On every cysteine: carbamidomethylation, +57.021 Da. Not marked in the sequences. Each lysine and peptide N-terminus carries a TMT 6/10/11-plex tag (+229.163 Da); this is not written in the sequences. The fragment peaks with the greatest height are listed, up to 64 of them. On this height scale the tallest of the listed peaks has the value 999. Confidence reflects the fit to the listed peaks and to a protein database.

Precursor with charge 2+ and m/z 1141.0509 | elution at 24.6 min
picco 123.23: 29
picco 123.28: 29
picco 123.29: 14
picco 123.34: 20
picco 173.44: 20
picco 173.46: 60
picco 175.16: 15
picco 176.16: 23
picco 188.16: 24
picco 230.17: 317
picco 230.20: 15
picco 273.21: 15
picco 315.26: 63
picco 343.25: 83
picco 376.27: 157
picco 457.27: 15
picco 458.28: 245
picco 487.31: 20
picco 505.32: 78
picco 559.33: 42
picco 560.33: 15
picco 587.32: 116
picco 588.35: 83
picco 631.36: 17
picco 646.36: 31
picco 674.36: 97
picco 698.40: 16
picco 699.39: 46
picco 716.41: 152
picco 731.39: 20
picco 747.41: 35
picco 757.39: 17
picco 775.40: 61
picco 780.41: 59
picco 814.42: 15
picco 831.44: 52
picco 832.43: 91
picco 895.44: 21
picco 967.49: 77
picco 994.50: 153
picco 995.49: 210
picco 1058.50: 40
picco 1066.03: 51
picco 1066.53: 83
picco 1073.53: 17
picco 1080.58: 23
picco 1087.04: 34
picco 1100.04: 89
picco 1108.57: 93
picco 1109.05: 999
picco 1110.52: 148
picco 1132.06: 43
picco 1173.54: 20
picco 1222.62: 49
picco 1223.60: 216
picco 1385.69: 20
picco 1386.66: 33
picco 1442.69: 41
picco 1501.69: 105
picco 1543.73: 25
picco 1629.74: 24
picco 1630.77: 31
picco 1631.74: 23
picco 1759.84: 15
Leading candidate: LDESTGYIDYDQM(+15.99)EK [near certain]
Theoretical neutral mass: 2280.0873 Da
Share of listed intensity explained: 81%
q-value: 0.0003
Observed mass: 2280.087 Da
Order not shown by the fragments: none
Fragment annotation: 230.17: cleaved tag; 315.26: a1; 343.25: b1; 376.27: y1; 458.28: b2; 487.31: y2-18; 505.32: y2; 559.33: a3; 587.32: b3; 588.35: y3-64; 646.36: a4; 674.36: b4; 716.41: y4-64; 747.41: a5; 757.39: b5-18; 775.40: b5; 780.41: y4; 814.42: b6-18; 831.44: y5-64; 832.43: b6; 895.44: y5; 967.49: a7; 994.50: y6-64; 995.49: b7; 1058.50: y6; 1080.58: a8; 1108.57: b8; 1109.05: precursor-64^2; 1132.06: precursor-18^2; 1173.54: y7; 1222.62: y8-64; 1223.60: b9; 1385.69: y9-64; 1386.66: b10; 1442.69: y10-64; 1501.69: b11; 1629.74: b12

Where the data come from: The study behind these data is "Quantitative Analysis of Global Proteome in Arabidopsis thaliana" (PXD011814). Source species: Arabidopsis thaliana. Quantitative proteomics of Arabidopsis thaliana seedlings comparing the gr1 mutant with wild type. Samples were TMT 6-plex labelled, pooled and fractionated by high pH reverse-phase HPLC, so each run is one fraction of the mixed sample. Sample conditions: material: seedling. For digestion, trypsin was used. Instrument used: Q Exactive. Fragmentation used: HCD.